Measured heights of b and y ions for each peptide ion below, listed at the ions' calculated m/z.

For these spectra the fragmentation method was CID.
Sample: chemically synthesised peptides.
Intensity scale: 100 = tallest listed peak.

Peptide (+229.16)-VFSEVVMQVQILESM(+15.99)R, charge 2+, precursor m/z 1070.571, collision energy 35
692.382 75% (b4),
791.450 75% (b5),
890.518 100% (b6),
1021.559 50% (b7),
1149.618 50% (b8),
1248.686 50% (b9),
1250.623 50% (y10),
1349.692 25% (y11),
1376.745 25% (b10),
1489.829 25% (b11)

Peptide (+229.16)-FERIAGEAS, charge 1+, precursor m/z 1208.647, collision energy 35
377.239 2% (b1),
506.281 6% (b2),
662.382 13% (b3),
703.373 30% (y7),
775.466 4% (b4),
832.416 3% (y8),
846.503 6% (b5),
903.525 15% (b6),
1032.568 100% (b7),
1103.605 50% (b8)

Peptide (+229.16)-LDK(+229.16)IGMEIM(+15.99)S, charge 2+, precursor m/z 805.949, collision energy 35
253.085 1% (y2),
343.254 4% (b1),
366.169 1% (y3),
458.281 30% (b2),
493.326 5% (b5²⁺),
558.846 8% (b6²⁺),
623.367 40% (b7²⁺),
626.252 1% (y5),
679.910 100% (b8²⁺),
683.274 2% (y6),
753.427 41% (b9²⁺),
815.539 5% (b3),
928.623 8% (b4),
985.645 3% (b5),
1116.685 5% (b6),
1153.616 15% (y8),
1245.728 7% (b7),
1268.643 3% (y9),
1358.812 4% (b8)

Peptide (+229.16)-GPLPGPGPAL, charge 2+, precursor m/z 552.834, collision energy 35
300.192 10% (y3),
454.266 34% (y5),
497.328 100% (b3),
511.287 1% (y6),
594.381 1% (b4),
608.340 91% (y7),
651.403 36% (b5),
805.477 19% (b7),
973.567 6% (b9)

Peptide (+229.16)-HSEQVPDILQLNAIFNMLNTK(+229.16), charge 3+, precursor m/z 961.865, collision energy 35
376.276 10% (y1),
477.323 8% (y2),
511.759 4% (b7²⁺),
568.301 8% (b8²⁺),
583.304 2% (b3),
591.366 16% (y3),
624.843 5% (b9²⁺),
688.872 13% (b10²⁺),
697.887 2% (y10²⁺),
704.450 16% (y4),
711.362 4% (b4),
745.414 18% (b11²⁺),
802.436 19% (b12²⁺),
810.431 24% (b5),
818.458 4% (y12²⁺),
835.491 9% (y5),
837.954 100% (b13²⁺),
875.000 1% (y13²⁺),
894.496 42% (b14²⁺),
907.484 2% (b6),
931.542 8% (y14²⁺),
949.534 16% (y6),
968.031 3% (b15²⁺),
1022.510 5% (b7),
1025.052 20% (b16²⁺),
1037.582 4% (y16²⁺),
1090.572 43% (b17²⁺),
1096.602 32% (y7),
1135.594 7% (b8),
1147.114 34% (b18²⁺),
1204.136 25% (b19²⁺),
1209.686 10% (y8),
1248.679 8% (b9),
1254.660 24% (b20²⁺),
1280.723 4% (y9),
1376.737 4% (b10),
1394.766 5% (y10),
1489.821 3% (b11),
1674.901 1% (b13)

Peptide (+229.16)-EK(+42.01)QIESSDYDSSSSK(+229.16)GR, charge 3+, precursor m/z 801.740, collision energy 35
329.192 1% (b3²⁺),
338.719 1% (y4²⁺),
359.213 5% (b1),
382.235 4% (y5²⁺),
385.734 3% (b4²⁺),
425.751 2% (y6²⁺),
450.255 1% (b5²⁺),
469.267 100% (y7²⁺),
526.780 3% (y8²⁺),
529.318 12% (b2),
589.398 3% (y3),
594.801 1% (b8²⁺),
608.312 96% (y9²⁺),
657.377 24% (b3),
665.825 4% (y10²⁺),
676.430 3% (y4),
709.341 7% (y11²⁺),
752.857 38% (y12²⁺),
763.462 5% (y5),
770.461 21% (b4),
777.362 2% (b11²⁺),
817.379 6% (y13²⁺),
850.494 4% (y6),
864.394 2% (b13²⁺),
873.921 8% (y14²⁺),
899.504 25% (b5),
937.526 15% (y7),
986.536 7% (b6),
1023.003 21% (y16²⁺),
1052.553 6% (y8),
1073.568 4% (b7),
1086.539 3% (b15²⁺),
1115.050 21% (b16²⁺),
1188.595 47% (b8),
1215.617 6% (y9),
1351.658 2% (b9),
1466.685 24% (b10),
1504.708 2% (y12)

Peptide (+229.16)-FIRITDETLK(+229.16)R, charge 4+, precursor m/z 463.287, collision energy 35
175.119 7% (y1),
266.692 1% (y2²⁺),
323.234 2% (y3²⁺),
323.716 17% (b3²⁺),
364.547 3% (y7³⁺),
373.758 59% (y4²⁺),
377.239 6% (b1),
402.241 1% (y8³⁺),
430.781 2% (b5²⁺),
438.279 100% (y5²⁺),
454.275 3% (y9³⁺),
488.295 64% (b6²⁺),
490.323 7% (b2),
491.970 3% (y10³⁺),
495.793 13% (y6²⁺),
546.317 28% (y7²⁺),
552.816 22% (b7²⁺),
559.343 37% (b10³⁺),
602.859 38% (y8²⁺),
646.424 2% (b3),
659.882 4% (b9²⁺),
746.509 2% (y4),
759.508 2% (b4)